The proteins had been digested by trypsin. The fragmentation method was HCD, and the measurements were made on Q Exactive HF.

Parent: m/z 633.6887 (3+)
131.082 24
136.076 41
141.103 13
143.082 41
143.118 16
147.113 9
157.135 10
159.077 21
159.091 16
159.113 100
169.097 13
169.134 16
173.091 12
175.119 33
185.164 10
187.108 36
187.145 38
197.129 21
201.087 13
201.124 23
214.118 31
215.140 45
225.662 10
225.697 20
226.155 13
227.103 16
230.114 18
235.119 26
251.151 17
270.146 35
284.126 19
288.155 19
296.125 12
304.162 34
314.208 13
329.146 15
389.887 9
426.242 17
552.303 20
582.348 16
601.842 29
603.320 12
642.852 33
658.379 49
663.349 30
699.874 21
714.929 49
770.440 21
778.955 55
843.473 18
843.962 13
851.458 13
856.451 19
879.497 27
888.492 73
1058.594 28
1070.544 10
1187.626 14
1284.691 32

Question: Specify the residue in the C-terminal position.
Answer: It is arginine (R).

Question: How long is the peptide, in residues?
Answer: The peptide has 18 residues.

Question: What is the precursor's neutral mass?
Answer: Evaluating 3 × (m/z − 1.00728) gives 1898.044 Da.

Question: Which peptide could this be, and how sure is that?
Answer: AAAEQILVHLGVDRPGPR, 0.90

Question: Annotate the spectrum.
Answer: 778.955 y14++, 658.379 y12++, 714.929 y13++, 143.082 b2, 175.119 y1, 214.118 b3, 601.842 b12++, 770.440 y14-NH3++, 552.303 b11++, 843.473 y15++, 426.242 y4, 582.348 y5, 329.146 int. AEQ

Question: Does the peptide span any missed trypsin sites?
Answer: None were missed.

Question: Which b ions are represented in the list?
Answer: b2, b3, b11 and b12.

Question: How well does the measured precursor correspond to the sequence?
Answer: That is an error of -2.3 ppm, since the calculated m/z is 633.6902.

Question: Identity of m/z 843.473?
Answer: m/z 843.473, ion y15++, the last 15 residues (EQILVHLGVDRPGPR), charge 2+.